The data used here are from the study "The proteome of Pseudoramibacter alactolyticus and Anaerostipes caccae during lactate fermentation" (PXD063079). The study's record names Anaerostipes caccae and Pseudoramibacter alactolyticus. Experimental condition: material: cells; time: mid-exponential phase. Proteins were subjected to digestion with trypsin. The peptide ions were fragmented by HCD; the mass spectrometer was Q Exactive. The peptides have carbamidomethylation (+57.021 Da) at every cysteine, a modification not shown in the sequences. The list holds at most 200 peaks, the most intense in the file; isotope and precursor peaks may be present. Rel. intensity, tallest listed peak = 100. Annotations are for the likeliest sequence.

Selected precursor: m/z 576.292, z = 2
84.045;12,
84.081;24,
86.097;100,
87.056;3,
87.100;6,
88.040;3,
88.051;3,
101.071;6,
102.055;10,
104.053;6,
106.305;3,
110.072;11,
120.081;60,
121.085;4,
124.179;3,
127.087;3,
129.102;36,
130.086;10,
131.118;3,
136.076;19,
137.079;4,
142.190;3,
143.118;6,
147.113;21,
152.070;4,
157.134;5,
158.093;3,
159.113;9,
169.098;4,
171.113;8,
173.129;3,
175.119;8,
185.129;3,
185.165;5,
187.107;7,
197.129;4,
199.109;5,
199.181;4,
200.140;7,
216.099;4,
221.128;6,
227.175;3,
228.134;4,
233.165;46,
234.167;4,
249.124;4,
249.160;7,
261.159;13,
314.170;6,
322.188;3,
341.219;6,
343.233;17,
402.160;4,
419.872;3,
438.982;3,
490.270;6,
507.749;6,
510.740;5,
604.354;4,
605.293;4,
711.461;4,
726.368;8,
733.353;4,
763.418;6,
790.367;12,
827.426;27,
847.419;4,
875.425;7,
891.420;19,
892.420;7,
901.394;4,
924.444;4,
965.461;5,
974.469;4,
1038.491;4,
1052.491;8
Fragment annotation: 147.113 y(1)+, 343.233 y(3)+, 490.270 y(4)+, 605.293 y(5)+, 733.353 y(6)+, 790.367 y(7)+, 891.420 y(8)+, 1038.491 y(9)+, 261.159 b(2)+, 129.102 y(1)-H2O+, 130.086 y(1)-NH3+, 827.426 y(8)-CH4SO+, 510.740 y(9)-H2O++, 233.165 a(2)+, 197.129 int(PV), 221.128 int(FT-CO), 249.124 int(FT), 402.160 int(TGQD), 84.045 imm. Q-NH3, 84.081 imm. K-NH3, 86.097 imm. L/I, 88.040 imm. D, 101.071 imm. Q, 104.053 imm. M, 120.081 imm. F, 87.100 imm. L/I 13C, 121.085 imm. F 13C, 234.167 a(2)+ 13C, 892.420 y(8)+ 13C
Likeliest peptide: LFTGQDM(+15.99)PVK (confident)
PTMs: oxidation on M7; Matched intensity: 66%; Backbone bonds with an ion: 8 of 9; Organism: Anaerostipes caccae; Observed mass: 1150.569 Da; Order not fixed by the main ion series: P8-V9